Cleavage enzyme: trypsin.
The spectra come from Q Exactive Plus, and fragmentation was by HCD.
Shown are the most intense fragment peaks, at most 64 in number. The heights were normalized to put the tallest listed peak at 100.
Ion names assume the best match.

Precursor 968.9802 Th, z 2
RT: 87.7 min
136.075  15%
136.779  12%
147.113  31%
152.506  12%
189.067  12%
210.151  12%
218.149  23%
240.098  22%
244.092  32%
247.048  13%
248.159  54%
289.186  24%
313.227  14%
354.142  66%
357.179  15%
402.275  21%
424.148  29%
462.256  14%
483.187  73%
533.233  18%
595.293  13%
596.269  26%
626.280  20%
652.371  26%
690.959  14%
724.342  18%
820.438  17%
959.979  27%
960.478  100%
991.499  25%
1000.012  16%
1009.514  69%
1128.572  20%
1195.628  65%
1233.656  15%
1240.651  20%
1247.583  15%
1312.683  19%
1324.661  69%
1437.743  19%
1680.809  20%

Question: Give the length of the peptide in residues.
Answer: Length: 17 residues.

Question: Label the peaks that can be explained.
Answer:
147.113: y1
218.149: y2
289.186: y3
402.275: y4
652.371: y6
1009.514: y9
1195.628: y11
1324.661: y12
1437.743: y13
1680.809: y15
991.499: y9-H2O
240.098: b2-NH3
354.142: b3-NH3
483.187: b4-NH3
595.293: b5-H2O
596.269: b5-NH3
959.979: precursor-H2O²⁺
960.478: precursor-NH3²⁺
244.092: int. NE
136.075: imm(Y)

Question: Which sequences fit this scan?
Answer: QQNELESVDELSYIAAK, probability 99%